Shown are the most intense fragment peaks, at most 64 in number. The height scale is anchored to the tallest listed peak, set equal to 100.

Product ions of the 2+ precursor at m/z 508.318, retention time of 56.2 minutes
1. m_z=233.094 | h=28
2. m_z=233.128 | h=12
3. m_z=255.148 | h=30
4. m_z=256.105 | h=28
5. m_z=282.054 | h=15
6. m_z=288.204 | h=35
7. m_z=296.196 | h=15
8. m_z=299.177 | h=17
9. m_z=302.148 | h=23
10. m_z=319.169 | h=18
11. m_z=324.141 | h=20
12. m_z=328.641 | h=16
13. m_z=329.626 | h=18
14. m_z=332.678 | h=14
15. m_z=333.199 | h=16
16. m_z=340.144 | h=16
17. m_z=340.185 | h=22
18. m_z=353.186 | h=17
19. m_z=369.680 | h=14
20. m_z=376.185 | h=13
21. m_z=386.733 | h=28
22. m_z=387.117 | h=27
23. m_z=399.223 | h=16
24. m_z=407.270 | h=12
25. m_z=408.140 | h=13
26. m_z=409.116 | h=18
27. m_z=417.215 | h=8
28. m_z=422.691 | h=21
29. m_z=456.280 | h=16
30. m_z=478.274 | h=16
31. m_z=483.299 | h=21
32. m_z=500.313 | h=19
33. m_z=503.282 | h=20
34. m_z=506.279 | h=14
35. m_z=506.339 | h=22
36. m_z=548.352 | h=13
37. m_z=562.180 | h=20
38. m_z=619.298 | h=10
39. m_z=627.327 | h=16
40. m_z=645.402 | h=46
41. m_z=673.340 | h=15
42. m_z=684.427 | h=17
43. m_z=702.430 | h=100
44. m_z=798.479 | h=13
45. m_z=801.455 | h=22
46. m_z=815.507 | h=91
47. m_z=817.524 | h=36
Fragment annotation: 288.20 = y2; 296.20 = b3-H2O; 302.15 = int GPF; 456.28 = y8-NH3++; 548.35 = y4; 645.40 = y5; 702.43 = y6; 798.48 = y7-NH3; 815.51 = y7
Shortlist: {"SILGPFILR": 0.99}
Modifications: none
Calculated monoisotopic mass: 1014.6226 Da
Bonds covered: 5 of 8
Measured neutral mass: 1014.621 Da
Residues the ladder does not order: S1-I2, F6-I7, L8-R9

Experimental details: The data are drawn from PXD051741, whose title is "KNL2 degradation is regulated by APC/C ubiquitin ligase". Sample organism: Arabidopsis thaliana. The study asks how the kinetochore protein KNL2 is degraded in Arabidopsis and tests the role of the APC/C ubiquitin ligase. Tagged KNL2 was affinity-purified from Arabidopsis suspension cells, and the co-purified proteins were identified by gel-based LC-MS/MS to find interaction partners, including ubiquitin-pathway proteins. Sample conditions: extract: IgG bead affinity purification, in-gel tryptic digest. The peptides come from proteins digested with trypsin. Which instrument? maXis.